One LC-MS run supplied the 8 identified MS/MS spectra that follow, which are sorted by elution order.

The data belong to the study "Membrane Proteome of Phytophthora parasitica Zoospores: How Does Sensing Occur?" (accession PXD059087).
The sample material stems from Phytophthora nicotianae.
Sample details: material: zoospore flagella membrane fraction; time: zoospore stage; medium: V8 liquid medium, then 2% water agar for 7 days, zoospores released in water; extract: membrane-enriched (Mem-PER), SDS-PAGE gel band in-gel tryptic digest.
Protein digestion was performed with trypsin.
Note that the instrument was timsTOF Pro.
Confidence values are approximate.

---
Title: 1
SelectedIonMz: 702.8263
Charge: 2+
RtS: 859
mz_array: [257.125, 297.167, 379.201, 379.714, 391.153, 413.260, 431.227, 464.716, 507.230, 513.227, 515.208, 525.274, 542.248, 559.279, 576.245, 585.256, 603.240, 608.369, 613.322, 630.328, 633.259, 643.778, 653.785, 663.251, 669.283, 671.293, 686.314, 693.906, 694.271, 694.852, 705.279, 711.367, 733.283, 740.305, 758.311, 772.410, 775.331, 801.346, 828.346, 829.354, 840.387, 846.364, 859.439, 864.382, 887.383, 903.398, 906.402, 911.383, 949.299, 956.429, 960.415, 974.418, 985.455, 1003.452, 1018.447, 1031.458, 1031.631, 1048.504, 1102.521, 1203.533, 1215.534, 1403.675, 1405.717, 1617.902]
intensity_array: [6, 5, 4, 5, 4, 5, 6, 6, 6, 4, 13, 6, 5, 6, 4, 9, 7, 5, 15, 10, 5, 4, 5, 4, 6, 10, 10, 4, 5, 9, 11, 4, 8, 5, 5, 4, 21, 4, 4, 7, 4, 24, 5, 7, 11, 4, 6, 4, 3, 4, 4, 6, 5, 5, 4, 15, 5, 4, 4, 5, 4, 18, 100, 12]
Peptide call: EIM[+15.9949]DQAAAGAGVQQ (confidence 0.90)
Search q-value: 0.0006
Protein: Mitochondrial import inner membrane translocase subunit (AM587_10005682, W2M6H5)
Fragment assignments:
y4+	431.23
y6+	559.28
y7+	630.33
y9+	772.41
b5+	633.26
b7+	775.33
b8+	846.36
b9+	903.40
b10+	974.42
b11+	1031.46
y2-H2O+	257.13
y6-NH3+	542.25
b7-NH3+	758.31
b8-H2O+	828.35
b8-NH3+	829.35
b10-H2O+	956.43
a11+	1003.45

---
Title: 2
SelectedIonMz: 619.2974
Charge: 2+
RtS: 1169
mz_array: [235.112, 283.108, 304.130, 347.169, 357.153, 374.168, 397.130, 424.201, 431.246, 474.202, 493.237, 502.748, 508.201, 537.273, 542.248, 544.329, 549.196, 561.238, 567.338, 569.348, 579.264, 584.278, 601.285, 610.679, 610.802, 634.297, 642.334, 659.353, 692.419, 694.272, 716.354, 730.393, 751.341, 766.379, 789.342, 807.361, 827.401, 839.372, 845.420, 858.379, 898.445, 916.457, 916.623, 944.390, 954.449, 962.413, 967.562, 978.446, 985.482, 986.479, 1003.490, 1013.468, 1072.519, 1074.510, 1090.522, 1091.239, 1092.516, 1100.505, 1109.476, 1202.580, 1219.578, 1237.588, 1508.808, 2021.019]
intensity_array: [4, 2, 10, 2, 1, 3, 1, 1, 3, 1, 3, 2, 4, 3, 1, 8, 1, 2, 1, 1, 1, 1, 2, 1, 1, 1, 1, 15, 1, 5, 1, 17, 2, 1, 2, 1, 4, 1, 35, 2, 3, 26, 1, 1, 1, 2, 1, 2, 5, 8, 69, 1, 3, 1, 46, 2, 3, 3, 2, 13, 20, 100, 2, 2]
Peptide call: FSSADADLFHK (confidence 0.99)
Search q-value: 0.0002
Fragment assignments:
y3+	431.25
y4+	544.33
y5+	659.35
y6+	730.39
y7+	845.42
y8+	916.46
y9+	1003.49
y10+	1090.52
b2+	235.11
b5+	508.20
b7+	694.27
b8+	807.36
y5-NH3+	642.33
y7-H2O+	827.40
y8-H2O+	898.45
y9-H2O+	985.48
y9-H2O++	493.24
y10-H2O+	1072.52
b3-H2O+	304.13
b6-H2O+	561.24
b8-H2O+	789.34
parent+	1237.59

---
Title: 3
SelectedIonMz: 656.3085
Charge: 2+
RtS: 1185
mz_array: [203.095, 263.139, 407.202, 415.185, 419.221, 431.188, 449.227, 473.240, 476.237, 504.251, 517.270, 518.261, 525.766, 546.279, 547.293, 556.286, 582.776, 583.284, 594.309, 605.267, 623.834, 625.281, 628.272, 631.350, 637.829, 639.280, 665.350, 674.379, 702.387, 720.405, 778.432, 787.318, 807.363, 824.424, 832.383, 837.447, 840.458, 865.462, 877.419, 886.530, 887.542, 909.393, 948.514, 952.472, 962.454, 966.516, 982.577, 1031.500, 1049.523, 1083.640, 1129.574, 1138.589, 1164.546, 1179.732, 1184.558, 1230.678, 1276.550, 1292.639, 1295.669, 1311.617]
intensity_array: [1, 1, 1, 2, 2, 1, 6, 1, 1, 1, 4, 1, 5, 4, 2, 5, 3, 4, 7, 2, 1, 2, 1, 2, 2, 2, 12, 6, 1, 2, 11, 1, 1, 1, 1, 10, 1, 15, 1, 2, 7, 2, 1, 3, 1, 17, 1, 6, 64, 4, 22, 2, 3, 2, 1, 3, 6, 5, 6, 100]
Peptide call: FDPDYKNWAR (confidence 0.99)
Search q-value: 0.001
Fragment assignments:
y4+	546.28
y5+	674.38
y6+	837.45
y6++	419.22
y7+	952.47
y8+	1049.52
y9+	1164.55
y9++	582.78
y8-H2O+	1031.50
parent+	1311.62
internal PDYK	504.25

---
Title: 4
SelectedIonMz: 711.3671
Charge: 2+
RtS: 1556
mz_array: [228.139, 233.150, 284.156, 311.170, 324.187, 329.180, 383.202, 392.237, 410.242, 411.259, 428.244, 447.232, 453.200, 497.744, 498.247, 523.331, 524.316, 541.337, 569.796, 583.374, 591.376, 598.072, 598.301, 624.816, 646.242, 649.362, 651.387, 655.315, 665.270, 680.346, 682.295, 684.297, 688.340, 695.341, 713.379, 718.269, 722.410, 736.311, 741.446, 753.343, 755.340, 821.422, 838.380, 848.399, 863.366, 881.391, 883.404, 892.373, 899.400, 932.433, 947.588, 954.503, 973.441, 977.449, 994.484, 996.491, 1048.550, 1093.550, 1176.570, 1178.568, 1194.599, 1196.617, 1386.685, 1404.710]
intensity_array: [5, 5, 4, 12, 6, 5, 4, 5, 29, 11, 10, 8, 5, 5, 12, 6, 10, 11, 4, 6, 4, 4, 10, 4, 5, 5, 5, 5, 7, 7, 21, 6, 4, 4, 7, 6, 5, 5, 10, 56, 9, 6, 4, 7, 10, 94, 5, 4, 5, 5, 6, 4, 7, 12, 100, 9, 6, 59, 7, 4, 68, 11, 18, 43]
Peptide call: NLTVLQAC[+57.0215]NNFK (confidence 0.99)
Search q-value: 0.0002
Protein: NADH dehydrogenase subunit 11 (nad11, A0A222AK80)
Fragment assignments:
y5+	682.30
y6+	753.34
y7+	881.39
y8+	994.48
y8++	497.74
y9+	1093.55
y10+	1194.60
b3+	329.18
b4+	428.24
b5+	541.34
y5-NH3+	665.27
y6-NH3+	736.31
y8-NH3+	977.45
y10-H2O+	1176.57
b3-H2O+	311.17
b4-H2O+	410.24
b5-H2O+	523.33
b5-NH3+	524.32
b6-H2O+	651.39
b7-H2O+	722.41
b9-H2O+	996.49

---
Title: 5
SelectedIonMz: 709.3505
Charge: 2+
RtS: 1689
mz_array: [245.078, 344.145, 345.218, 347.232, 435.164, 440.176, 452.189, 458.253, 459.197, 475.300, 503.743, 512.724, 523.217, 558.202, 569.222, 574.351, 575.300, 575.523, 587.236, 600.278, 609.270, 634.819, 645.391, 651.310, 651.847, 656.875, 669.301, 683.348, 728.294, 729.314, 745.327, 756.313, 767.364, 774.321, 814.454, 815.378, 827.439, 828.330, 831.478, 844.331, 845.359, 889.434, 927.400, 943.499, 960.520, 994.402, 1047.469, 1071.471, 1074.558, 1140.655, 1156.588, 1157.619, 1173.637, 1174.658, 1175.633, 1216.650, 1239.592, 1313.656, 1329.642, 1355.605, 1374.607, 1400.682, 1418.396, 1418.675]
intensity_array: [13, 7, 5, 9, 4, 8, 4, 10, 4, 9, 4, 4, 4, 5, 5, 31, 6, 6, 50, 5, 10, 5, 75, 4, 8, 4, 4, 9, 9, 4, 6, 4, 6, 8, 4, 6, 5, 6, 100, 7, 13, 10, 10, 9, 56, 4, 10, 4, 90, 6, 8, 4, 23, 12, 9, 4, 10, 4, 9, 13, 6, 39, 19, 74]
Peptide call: DEVNEWAVQSIK (confidence 0.99)
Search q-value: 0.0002
Protein: Proteasome subunit alpha type-3 (AM587_10014140, W2GAZ9)
Fragment assignments:
y3+	347.23
y5+	574.35
y6+	645.39
y7+	831.48
y8+	960.52
y9+	1074.56
y10+	1173.64
y11++	651.85
b2+	245.08
b3+	344.15
b5+	587.24
b7+	844.33
b9+	1071.47
y4-NH3+	458.25
y7-NH3+	814.45
y8-NH3+	943.50
y10-NH3+	1156.59
b4-H2O+	440.18
b5-H2O+	569.22

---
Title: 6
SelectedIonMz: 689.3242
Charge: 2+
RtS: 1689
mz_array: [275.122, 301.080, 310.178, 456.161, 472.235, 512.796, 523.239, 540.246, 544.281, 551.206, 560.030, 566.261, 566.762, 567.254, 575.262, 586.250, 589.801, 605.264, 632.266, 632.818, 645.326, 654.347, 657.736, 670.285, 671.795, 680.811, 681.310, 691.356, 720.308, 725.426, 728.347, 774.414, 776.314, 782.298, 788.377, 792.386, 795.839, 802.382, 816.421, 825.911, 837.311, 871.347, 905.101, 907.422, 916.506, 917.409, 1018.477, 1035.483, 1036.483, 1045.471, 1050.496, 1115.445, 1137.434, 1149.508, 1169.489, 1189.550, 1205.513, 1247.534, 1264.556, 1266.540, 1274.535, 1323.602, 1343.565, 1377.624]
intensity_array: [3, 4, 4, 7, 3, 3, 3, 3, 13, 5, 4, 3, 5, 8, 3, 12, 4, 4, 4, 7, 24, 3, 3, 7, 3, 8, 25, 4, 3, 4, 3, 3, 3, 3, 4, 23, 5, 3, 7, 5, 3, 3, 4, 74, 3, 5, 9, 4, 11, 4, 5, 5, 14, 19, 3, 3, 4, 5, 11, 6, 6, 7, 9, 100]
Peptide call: LDNQDFTSFYK (confidence 0.99)
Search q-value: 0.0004
Fragment assignments:
y2+	310.18
y4+	544.28
y5+	645.33
y6+	792.39
y7+	907.42
y8+	1035.48
y9+	1149.51
y9++	575.26
y10+	1264.56
b5+	586.25
y9-H2O++	566.26
y9-NH3++	566.76
y10-NH3+	1247.53
parent-NH3++	680.81

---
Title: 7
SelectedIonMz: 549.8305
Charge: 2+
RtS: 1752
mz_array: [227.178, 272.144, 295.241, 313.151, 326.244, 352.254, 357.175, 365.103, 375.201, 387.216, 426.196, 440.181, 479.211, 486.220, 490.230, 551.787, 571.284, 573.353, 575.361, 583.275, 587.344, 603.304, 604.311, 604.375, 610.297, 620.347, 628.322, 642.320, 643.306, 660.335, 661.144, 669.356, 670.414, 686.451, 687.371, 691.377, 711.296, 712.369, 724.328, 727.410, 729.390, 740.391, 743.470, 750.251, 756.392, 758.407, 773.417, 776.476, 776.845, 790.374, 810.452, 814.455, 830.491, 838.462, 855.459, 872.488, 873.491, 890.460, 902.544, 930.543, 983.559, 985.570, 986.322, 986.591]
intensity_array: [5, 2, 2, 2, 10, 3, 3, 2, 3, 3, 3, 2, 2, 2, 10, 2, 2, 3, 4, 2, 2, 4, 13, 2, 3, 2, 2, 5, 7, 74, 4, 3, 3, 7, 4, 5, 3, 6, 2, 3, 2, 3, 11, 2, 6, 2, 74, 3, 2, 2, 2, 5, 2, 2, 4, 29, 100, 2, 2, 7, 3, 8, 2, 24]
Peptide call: ILVLGLDNGGK (confidence 0.99)
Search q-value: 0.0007
Protein: ADP-ribosylation factor-like protein 3 (AM587_10001320, W2M668)
Fragment assignments:
y4+	375.20
y5+	490.23
y6+	603.30
y7+	660.34
y8+	773.42
y8++	387.22
y9+	872.49
y10+	985.57
b2+	227.18
b3+	326.24
y7-H2O+	642.32
y7-NH3+	643.31
y8-NH3+	756.39
y9-NH3+	855.46

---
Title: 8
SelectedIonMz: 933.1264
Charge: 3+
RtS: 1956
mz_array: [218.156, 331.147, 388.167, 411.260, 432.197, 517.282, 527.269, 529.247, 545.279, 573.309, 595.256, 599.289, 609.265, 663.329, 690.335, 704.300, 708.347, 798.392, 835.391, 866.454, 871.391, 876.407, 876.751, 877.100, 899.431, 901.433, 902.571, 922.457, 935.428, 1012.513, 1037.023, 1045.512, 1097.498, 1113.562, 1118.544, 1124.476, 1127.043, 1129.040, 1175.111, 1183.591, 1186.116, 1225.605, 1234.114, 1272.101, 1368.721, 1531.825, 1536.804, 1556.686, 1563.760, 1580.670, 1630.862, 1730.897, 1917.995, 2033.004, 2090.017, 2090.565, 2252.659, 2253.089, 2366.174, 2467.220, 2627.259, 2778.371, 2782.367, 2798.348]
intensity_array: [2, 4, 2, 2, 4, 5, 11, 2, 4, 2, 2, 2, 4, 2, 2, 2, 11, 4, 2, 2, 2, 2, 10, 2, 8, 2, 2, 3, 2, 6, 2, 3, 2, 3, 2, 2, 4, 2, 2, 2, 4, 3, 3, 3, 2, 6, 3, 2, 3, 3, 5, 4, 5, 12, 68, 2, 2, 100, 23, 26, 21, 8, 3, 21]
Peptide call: AVC[+57.0215]TLYGDDATVYGSLVITQAHEDAK (confidence 0.90)
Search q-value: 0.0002
Protein: superoxide dismutase (L914_01718, W2JQN7)
Fragment assignments:
y2+	218.16
y5+	599.29
y7+	798.39
y8+	899.43
y9+	1012.51
y13+	1368.72
y15+	1630.86
y16++	866.45
y18+	1918.00
y19+	2033.00
y20+	2090.02
y20++	1045.51
y21+	2253.09
y21++	1127.04
y22+	2366.17
y22++	1183.59
y23+	2467.22
y23++	1234.11
y24+	2627.26
b3+	331.15
b4+	432.20
b5+	545.28
b6+	708.35
y21-NH3++	1118.54
y23-NH3++	1225.61
b5-H2O+	527.27
b6-H2O+	690.34
a5+	517.28